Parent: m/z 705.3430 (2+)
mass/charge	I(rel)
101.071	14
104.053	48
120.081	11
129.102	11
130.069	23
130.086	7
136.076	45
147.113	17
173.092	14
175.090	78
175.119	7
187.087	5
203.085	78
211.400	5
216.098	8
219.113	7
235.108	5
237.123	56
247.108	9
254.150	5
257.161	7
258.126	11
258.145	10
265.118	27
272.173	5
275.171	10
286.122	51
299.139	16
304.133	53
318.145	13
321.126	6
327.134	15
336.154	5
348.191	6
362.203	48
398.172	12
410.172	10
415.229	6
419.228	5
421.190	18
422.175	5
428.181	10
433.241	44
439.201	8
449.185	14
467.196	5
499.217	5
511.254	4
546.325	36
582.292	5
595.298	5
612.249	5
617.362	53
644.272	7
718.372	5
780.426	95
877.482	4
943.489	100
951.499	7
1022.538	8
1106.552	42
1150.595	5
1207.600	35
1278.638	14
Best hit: MATYYYALASQK, 99%
Mods: none
Formula: C65H96N14O19S
Error: +1.2 ppm
Explained intensity: 89%
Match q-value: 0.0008
Protein's organism: Synechocystis sp.
Precursor neutral mass: 1408.671 Da
Specificity: one end was not made by the enzyme
Residues the ladder does not order: none
Identified fragments: 943.489 is y8; 780.426 is y7; 203.085 is b2; 175.090 is a2; 237.123 is int TY-CO; 304.133 is b3; 617.362 is y6; 286.122 is b3-H2O; 362.203 is y3; 104.053 is immonium M; 136.076 is immonium Y; 433.241 is y4; 1106.552 is y9; 546.325 is y5; 1207.600 is y10; 265.118 is int TY; 147.113 is y1; 299.139 is int YY-CO; 327.134 is int YY; 173.092 is int AT; 101.071 is immonium Q; 1278.638 is y11; 449.185 is b4-H2O; 318.145 is int ATY-H2O; 398.172 is int YYA; 129.102 is y1-H2O; 258.145 is y2-NH3; 410.172 is int TYY-H2O; 428.181 is int TYY; 275.171 is y2; 247.108 is int TY-H2O; 216.098 is int SQ; 439.201 is a4; 257.161 is y2-H2O; 130.086 is y1-NH3; 415.229 is y4-H2O; 348.191 is int YAL; 235.108 is int YA; 419.228 is int YALA; 499.217 is int ATYY; 336.154 is int ATY; 612.249 is b5-H2O; 467.196 is b4; 595.298 is y10-H2O++; 511.254 is int YYAL

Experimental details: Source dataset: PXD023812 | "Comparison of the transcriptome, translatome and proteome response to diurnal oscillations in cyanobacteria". The origin of the sample is Synechocystis sp. PCC 6803 substr. GT-I. The study asks why oscillating transcription under day-night cycles does not translate into oscillating protein levels in cyanobacteria. Synechocystis sp. PCC 6803 was grown in a turbidostat photobioreactor under an artificial sinusoidal day-night light regime and sampled at five diurnal time points in duplicate. The runs are the shotgun proteomics layer of a transcriptome, translatome and proteome comparison. Sample details: strain: PCC 6803 substrain GT-I; material: cells; medium: BG-11; setting: turbidostat photobioreactor, artificial day-night light regime, 7% CO2. Cleavage enzyme: trypsin. Run on Q Exactive HF, fragmented with HCD.